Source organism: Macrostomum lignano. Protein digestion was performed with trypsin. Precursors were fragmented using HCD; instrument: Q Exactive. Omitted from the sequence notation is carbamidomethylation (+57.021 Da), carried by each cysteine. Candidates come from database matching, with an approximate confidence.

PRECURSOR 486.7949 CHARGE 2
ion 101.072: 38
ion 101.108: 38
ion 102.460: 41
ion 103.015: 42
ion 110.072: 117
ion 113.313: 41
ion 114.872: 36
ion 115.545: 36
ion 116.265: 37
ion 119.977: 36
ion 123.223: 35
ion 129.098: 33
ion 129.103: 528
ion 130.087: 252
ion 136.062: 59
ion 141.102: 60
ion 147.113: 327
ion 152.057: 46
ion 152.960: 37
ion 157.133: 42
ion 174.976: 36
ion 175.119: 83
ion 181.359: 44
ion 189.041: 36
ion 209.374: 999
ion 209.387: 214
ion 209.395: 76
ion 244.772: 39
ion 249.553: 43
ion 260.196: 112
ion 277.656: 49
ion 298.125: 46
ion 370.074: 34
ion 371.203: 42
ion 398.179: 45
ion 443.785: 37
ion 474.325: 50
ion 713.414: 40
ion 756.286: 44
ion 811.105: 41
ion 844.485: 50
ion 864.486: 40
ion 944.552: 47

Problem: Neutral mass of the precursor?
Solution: 971.575 Da, obtained as 2 × (m/z − 1.00728).

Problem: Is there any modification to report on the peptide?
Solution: No, none.

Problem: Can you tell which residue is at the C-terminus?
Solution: K, lysine.

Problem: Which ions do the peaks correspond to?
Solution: 147.113 (y1 +K) | 260.196 (y2 +L) | 474.325 (y4 +TL) | 844.485 (y7 +NQQ) | 371.203 (b3 +KNQ) | 129.103 (y1-H2O) | 130.087 (y1-NH3) | 713.414 (y6-NH3) | 101.108 (a1) | 101.072 (immonium Q)

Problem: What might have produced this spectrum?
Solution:
* KNQQTLLK (prob. 98%)